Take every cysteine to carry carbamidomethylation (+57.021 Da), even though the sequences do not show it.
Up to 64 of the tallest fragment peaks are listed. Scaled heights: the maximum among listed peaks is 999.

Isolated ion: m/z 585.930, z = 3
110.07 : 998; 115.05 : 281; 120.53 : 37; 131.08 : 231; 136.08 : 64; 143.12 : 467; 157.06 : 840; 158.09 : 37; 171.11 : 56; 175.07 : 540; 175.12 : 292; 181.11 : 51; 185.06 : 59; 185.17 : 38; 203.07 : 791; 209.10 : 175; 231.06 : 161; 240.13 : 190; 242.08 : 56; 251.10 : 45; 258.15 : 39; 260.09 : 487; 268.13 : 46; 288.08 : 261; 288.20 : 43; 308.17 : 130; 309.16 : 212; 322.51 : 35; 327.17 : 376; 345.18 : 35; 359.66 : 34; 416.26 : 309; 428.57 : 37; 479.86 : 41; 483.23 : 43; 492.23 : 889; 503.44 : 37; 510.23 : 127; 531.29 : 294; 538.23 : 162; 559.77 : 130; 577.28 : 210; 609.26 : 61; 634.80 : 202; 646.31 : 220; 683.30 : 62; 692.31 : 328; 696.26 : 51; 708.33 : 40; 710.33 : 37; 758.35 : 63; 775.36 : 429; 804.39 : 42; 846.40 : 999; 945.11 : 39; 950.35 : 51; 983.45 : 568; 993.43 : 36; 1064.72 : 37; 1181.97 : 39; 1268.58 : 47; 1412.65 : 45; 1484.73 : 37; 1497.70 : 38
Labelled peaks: y1 at 175.12; y2 at 288.20; y3 at 416.26; y4 at 531.29; y5 at 646.31; y6 at 775.36; y7 at 846.40; y8 at 983.45; y8^2+ at 492.23; y10^2+ at 577.28; y11 at 1268.58; y11^2+ at 634.80; y12^2+ at 692.31; b2 at 203.07; b3 at 260.09; y1-17 at 158.09; y8-18^2+ at 483.23; y12-18^2+ at 683.30; b2-18 at 185.06; b3-18 at 242.08; a2 at 175.07; GI-28 internal at 143.12; GI internal at 171.11; HA-28 internal at 181.11; HA internal at 209.10; DD internal at 231.06; DDG internal at 288.08; GLH internal at 308.17; imm. H at 110.07
Proposed sequence: SN[Deamidated]GIDDGLHAEDDQLR (secure, 99%)
Intensity explained: 72%; Cleavages seen: 13 of 15; Organism: Homo sapiens; Residues whose order the peaks leave open: S1-N2, G7-L8

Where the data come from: The sample was obtained from Homo sapiens. Experimental condition: method: PRM, Q Exactive, gel band 75-150 kDa; material: recombinant human full-length alpha-Klotho protein (control). MS2 fragmentation method: HCD.